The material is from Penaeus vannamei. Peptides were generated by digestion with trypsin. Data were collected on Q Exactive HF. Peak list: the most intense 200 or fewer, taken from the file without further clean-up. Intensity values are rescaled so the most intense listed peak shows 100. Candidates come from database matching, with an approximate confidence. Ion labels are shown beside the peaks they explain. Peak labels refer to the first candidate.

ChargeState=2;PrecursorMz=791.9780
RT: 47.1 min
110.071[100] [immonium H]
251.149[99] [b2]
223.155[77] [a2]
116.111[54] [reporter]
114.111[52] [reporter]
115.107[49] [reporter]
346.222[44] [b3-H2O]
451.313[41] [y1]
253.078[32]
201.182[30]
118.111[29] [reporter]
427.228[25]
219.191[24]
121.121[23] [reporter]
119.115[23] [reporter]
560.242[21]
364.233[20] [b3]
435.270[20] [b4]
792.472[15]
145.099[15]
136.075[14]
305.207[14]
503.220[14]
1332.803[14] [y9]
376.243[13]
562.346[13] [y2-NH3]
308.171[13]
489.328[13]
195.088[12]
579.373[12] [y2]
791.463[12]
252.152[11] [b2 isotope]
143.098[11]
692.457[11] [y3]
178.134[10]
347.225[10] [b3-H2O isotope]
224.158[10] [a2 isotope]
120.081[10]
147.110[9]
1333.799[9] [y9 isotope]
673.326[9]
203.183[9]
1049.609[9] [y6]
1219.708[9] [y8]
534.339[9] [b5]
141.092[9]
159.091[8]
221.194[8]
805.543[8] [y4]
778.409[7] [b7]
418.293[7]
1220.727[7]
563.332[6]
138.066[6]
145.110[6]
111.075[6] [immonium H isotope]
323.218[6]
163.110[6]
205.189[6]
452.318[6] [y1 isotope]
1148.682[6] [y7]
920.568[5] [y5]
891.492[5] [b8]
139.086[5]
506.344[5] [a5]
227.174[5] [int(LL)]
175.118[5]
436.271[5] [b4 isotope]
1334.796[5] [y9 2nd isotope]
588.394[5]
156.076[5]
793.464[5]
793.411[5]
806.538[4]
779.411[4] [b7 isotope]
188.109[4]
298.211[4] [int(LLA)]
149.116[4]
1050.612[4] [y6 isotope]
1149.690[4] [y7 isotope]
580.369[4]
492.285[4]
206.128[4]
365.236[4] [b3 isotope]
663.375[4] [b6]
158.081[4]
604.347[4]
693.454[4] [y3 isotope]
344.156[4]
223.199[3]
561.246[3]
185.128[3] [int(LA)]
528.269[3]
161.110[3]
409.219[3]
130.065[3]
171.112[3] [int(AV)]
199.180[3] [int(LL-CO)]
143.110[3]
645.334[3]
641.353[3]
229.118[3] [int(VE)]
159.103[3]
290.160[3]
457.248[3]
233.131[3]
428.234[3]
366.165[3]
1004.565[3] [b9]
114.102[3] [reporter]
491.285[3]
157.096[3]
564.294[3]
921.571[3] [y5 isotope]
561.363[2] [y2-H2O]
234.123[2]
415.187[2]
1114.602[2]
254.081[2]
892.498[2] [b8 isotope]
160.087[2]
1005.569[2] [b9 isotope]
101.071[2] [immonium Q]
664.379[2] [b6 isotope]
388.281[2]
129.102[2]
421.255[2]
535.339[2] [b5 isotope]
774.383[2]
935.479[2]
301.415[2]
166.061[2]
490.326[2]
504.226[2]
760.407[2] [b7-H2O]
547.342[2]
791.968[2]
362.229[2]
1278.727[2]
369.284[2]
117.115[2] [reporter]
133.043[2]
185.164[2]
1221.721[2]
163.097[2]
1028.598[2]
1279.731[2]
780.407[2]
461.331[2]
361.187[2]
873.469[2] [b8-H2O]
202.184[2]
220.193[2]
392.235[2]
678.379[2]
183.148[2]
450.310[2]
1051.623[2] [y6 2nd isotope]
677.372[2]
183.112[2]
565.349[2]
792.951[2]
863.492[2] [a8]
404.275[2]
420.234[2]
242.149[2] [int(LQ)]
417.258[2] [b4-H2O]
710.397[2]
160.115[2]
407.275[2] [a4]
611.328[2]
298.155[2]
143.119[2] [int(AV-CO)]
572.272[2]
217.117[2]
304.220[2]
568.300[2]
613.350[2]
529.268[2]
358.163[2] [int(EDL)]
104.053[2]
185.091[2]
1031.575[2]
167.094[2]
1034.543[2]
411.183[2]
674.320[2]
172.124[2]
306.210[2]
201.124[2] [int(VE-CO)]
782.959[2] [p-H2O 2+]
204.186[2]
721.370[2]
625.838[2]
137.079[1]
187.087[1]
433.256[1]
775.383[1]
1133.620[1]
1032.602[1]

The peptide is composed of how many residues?
Length: 11 residues.

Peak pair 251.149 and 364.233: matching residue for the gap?
Gap: 113.084 | Match: leucine or isoleucine (L/I) | Residue mass: 113.084

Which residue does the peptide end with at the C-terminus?
K = lysine.

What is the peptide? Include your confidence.
HLLAVEDLLQK[+304.2054] [very high, 99%]

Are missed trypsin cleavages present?
None present.